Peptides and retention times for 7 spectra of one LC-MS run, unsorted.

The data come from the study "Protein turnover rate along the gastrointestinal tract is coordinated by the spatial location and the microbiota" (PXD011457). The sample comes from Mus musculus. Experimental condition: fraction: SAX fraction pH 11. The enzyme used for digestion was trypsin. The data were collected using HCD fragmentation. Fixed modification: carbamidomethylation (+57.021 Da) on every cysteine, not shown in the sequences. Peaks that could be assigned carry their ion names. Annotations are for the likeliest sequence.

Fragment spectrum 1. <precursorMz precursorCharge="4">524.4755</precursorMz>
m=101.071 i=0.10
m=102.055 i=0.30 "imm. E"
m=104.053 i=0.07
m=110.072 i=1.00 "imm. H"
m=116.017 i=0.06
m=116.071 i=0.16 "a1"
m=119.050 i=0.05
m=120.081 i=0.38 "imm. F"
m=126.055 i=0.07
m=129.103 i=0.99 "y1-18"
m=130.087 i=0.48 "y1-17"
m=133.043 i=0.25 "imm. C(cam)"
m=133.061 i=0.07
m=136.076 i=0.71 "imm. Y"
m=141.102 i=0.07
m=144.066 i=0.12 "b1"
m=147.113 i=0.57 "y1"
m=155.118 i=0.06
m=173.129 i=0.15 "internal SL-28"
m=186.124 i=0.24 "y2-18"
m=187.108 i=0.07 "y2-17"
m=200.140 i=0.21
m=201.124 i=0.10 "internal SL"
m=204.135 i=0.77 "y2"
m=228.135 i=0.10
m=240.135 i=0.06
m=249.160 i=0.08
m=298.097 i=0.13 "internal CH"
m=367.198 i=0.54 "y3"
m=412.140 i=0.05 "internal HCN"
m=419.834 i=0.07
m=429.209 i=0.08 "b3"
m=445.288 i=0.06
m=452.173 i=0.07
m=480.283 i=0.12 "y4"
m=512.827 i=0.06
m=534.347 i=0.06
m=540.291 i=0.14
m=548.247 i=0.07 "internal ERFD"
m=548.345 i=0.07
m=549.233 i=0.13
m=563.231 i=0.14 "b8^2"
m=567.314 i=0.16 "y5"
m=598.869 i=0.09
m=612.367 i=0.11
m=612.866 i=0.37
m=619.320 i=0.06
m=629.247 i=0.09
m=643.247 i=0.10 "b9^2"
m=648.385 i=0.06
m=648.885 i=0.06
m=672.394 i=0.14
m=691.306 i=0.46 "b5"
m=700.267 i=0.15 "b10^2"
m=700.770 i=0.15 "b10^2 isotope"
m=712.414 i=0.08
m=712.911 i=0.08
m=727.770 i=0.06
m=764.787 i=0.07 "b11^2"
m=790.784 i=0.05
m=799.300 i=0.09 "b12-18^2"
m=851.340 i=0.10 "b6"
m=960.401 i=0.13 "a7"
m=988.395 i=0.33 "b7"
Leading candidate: (+42.01)-TERFDCHHCNESLYGK
Estimated probability: 0.99
Alternative assignments: none found
RT (min): 47.6

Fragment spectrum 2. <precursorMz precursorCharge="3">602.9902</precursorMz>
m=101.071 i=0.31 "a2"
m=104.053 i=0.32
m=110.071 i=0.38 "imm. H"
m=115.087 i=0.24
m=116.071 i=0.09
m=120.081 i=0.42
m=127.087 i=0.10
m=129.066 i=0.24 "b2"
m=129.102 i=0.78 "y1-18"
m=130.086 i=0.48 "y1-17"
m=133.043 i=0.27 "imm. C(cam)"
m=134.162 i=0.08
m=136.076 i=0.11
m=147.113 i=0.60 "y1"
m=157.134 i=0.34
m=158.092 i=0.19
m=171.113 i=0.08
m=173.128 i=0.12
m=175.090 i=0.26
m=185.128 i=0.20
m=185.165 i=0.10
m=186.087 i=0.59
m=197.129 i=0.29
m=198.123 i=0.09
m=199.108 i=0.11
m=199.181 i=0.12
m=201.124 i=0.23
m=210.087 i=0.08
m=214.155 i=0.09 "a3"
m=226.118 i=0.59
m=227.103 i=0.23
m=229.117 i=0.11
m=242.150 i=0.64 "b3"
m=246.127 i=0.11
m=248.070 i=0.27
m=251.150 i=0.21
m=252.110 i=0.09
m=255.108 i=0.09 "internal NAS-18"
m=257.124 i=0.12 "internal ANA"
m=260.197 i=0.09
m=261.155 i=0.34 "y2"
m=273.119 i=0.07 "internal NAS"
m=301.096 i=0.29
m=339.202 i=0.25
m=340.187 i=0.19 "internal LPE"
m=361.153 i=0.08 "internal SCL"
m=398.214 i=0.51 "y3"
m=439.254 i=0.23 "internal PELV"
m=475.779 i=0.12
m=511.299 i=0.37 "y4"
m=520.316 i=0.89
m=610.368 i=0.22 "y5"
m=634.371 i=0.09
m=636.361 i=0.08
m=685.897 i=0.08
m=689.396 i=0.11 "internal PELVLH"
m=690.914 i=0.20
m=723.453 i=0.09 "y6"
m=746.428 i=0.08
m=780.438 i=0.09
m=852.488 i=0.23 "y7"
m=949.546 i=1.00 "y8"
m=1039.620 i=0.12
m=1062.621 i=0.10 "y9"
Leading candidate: GALANASCLPELVLHNK
Estimated probability: 0.99
Alternative assignments: none found
RT (min): 97.0

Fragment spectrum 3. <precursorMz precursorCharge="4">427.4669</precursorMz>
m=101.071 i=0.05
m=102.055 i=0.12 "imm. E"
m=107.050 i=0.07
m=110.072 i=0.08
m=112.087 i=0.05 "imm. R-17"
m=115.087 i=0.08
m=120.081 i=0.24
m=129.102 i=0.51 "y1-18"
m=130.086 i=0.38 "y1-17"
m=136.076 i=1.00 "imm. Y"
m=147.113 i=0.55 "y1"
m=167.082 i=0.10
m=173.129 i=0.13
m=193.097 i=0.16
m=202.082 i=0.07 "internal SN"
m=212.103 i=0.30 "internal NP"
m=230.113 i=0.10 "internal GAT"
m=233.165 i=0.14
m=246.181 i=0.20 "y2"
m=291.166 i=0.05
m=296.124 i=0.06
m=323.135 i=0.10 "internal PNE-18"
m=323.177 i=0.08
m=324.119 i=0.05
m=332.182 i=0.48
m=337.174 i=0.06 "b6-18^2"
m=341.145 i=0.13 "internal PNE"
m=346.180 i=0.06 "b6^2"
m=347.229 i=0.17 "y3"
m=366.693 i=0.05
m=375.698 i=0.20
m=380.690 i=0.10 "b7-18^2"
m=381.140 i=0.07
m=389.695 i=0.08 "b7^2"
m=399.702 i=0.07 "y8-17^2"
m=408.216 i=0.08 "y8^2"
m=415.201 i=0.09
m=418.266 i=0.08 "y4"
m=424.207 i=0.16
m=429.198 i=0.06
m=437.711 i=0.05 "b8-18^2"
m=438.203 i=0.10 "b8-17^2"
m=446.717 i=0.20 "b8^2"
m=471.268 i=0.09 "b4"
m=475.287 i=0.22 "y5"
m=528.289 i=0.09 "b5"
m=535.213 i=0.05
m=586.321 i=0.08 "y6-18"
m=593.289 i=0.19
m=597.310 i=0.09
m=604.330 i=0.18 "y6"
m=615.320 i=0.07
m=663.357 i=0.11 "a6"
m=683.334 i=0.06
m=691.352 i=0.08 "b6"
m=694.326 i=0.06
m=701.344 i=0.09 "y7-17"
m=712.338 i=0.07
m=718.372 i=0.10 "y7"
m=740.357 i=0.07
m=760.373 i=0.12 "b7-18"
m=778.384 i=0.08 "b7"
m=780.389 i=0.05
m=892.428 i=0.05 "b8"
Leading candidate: RKGEGYSNPNEGATVK
Estimated probability: 0.99
Alternative assignments: none found
RT (min): 13.4

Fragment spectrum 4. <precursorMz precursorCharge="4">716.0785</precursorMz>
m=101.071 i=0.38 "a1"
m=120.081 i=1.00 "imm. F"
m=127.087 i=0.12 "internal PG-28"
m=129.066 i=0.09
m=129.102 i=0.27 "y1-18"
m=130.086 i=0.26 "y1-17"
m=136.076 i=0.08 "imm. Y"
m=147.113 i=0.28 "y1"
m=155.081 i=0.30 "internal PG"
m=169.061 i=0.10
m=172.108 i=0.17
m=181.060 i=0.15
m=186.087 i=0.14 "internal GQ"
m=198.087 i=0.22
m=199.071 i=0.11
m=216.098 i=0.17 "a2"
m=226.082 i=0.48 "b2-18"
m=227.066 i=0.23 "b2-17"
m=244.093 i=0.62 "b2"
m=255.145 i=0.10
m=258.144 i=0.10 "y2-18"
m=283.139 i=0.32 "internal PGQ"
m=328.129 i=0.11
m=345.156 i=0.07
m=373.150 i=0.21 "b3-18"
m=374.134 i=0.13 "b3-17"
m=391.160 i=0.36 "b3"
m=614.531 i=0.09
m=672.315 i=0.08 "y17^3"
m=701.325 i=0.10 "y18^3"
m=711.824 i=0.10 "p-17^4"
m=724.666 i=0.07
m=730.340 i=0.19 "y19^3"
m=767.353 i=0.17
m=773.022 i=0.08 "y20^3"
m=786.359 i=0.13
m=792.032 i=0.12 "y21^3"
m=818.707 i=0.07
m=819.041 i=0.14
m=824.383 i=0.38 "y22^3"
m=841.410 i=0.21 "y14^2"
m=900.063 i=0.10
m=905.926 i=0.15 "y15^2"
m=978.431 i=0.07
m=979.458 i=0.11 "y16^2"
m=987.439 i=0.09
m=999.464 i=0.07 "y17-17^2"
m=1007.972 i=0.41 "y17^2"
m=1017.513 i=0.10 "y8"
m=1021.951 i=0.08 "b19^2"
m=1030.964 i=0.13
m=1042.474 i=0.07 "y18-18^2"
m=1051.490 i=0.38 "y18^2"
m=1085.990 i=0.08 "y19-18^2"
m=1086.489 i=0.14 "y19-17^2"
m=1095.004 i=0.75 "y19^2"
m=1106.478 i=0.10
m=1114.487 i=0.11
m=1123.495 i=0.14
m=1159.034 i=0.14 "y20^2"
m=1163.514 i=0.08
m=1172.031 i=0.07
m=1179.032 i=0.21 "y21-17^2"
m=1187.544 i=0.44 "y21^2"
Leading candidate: QDFPGQSSGFEYSRSGNPTRNCLEK
Estimated probability: 0.99
Alternative assignments: none found
RT (min): 71.7

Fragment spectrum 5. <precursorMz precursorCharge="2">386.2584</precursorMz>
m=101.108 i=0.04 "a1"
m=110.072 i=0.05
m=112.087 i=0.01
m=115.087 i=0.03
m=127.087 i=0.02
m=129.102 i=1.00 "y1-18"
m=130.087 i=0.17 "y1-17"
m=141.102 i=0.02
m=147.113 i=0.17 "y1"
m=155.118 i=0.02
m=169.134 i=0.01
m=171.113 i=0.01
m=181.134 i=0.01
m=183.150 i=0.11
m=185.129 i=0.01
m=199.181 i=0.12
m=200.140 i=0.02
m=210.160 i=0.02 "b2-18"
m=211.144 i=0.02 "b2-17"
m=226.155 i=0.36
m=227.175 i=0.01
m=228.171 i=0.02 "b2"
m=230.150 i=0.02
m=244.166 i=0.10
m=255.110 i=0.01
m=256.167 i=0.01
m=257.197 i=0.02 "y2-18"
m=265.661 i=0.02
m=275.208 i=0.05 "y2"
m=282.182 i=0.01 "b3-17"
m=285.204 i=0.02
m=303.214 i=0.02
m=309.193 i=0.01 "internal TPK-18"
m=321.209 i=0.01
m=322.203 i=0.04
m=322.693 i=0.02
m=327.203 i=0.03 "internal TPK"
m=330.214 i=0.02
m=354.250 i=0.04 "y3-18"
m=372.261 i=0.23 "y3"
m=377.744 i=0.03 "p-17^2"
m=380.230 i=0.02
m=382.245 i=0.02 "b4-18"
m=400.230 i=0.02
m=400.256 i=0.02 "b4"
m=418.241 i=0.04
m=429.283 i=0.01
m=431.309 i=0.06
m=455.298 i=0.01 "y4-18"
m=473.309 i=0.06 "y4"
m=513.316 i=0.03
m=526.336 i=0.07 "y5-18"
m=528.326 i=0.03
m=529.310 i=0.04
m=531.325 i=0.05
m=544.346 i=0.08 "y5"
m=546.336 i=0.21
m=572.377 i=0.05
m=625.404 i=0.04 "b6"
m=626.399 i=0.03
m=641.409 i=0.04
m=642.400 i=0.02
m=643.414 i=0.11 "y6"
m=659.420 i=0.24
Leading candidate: KVATPKK
Estimated probability: 0.99
Alternative assignments: none found
RT (min): 2.0

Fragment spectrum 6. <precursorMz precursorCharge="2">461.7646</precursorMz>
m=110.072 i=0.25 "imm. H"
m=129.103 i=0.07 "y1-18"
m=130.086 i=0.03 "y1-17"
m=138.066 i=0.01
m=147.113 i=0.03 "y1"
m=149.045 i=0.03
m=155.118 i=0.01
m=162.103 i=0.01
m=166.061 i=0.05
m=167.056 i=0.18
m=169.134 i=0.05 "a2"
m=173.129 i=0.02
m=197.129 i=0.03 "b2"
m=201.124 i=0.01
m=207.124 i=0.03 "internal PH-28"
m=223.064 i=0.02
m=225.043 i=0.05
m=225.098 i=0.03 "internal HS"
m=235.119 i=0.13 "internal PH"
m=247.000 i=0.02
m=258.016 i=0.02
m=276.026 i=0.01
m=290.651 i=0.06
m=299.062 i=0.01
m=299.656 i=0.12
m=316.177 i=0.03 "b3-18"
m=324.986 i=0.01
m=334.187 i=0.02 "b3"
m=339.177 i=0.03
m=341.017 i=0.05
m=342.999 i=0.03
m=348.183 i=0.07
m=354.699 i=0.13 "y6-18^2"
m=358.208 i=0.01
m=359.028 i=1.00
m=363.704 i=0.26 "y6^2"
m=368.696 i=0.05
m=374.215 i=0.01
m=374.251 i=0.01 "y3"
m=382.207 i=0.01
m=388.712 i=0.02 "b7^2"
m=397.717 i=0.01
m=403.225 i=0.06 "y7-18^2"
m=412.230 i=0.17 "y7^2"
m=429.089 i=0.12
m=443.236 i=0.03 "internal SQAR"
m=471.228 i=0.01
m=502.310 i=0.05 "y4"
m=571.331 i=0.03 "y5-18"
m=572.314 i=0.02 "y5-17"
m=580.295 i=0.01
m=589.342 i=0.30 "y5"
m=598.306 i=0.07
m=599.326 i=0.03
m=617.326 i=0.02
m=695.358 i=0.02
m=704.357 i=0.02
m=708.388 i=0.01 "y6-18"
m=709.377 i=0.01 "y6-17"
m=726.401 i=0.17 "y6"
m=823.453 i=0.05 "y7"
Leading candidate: VPHSQARK
Estimated probability: 0.99
Alternative assignments: none found
RT (min): 1.4

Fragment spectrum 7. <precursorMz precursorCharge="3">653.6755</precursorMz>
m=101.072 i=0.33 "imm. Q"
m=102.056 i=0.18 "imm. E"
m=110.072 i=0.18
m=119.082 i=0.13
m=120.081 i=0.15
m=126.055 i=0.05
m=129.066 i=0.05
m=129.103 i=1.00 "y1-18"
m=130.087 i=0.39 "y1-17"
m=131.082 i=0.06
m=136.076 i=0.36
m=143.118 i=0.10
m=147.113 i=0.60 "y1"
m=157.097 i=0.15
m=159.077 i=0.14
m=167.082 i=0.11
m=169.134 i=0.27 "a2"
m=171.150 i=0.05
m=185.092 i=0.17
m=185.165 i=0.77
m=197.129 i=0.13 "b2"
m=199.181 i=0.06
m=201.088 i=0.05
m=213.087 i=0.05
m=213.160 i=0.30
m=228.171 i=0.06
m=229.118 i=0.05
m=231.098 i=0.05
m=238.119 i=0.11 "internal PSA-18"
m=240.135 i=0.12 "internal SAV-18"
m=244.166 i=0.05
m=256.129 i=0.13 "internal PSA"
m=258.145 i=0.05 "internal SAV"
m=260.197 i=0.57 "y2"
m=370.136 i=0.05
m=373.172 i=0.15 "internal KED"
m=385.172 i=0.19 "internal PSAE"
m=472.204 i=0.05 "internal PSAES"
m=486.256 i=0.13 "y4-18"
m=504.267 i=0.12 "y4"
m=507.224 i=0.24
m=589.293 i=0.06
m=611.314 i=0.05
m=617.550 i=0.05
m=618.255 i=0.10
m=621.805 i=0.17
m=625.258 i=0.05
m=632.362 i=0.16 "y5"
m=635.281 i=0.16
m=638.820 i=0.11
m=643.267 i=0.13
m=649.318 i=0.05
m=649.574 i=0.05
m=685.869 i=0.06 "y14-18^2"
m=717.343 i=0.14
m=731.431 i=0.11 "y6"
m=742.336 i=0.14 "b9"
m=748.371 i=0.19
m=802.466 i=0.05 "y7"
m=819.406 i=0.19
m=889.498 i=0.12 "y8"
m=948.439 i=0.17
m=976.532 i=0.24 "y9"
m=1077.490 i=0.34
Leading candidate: VPSAESGGGLQSSAVKEDLK
Estimated probability: 0.99
Alternative assignments: none found
RT (min): 57.4